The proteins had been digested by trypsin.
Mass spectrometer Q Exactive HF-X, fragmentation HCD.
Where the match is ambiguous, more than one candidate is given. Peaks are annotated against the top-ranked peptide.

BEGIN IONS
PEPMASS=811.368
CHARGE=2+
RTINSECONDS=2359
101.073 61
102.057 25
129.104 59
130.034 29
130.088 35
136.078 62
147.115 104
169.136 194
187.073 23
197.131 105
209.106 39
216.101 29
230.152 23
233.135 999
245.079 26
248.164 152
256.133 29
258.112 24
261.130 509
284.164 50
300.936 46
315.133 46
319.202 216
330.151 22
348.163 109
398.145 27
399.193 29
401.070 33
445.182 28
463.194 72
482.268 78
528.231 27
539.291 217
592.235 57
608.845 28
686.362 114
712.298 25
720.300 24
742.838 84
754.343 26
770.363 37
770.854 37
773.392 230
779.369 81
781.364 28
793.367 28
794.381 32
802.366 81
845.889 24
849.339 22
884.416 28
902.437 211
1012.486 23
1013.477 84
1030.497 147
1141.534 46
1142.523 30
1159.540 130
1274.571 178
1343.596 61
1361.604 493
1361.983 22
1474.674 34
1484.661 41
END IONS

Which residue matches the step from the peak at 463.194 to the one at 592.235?
For a gap of 129.041, the match is glutamate (E), with residue mass 129.043.

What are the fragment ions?
mz,ion
101.073,Q immonium
102.057,E immonium
129.104,y1-H2O
130.088,y1-NH3
136.078,Y immonium
147.115,y1
197.131,b2-CH4SO
230.152,y2-H2O
233.135,a2
245.079,int(DE)
248.164,y2
258.112,int(EQ)
261.130,b2
284.164,b3-CH4SO
319.202,y3
330.151,b3-H2O
348.163,b3
399.193,b4-CH4SO
445.182,b4-H2O
463.194,b4
482.268,y4
539.291,y5
592.235,b5
686.362,y6
720.300,b6
773.392,y7
779.369,prec-CH4SO++
802.366,prec-H2O++
849.339,b7
902.437,y8
1012.486,y9-H2O
1013.477,y9-NH3
1030.497,y9
1141.534,y10-H2O
1142.523,y10-NH3
1159.540,y10
1274.571,y11
1343.596,y12-H2O
1361.604,y12

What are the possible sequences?
M(+15.99)LSDEQESFGYATK - almost certain

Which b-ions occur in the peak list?
b2, b3, b4, b5, b6 and b7.